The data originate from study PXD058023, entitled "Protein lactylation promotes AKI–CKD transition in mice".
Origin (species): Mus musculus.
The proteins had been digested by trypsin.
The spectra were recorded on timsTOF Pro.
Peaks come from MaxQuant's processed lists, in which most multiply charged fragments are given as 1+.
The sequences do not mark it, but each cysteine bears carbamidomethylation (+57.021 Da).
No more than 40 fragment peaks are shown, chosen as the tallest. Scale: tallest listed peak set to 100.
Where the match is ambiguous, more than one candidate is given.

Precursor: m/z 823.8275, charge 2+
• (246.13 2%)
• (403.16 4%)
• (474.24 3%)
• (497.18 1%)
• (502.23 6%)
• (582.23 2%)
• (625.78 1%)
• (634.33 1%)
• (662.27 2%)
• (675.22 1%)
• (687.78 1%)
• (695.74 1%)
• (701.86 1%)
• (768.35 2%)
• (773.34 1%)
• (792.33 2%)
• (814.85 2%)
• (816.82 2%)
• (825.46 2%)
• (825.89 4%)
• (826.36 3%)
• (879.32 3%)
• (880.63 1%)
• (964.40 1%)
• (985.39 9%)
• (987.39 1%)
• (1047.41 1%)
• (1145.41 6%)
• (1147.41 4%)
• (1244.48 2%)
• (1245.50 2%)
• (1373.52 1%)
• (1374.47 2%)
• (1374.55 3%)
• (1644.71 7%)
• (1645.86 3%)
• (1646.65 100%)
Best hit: CIEVCCGSVMEM[+15.9949]R
How sure: about even, 50%
Other contenders: CIEVCCGSVM[+15.9949]EMR - about even, 50%
The fragments leave the site open.
Protein match: Sodium/potassium-transporting ATPase subunit alpha-1 (Atp1a1, Q8VDN2)
Measured neutral mass: 1645.640 Da
Marked peaks (best match): a2 at 246.13, b3 at 403.16, a4 at 474.24, b4 at 502.23, y4 at 582.23, b5 at 662.27, y6 at 768.35, b7 at 879.32, y8 at 985.39, b9-H2O at 1047.41, y9 at 1145.41, y10 at 1244.48, y11 at 1373.52, p at 1646.65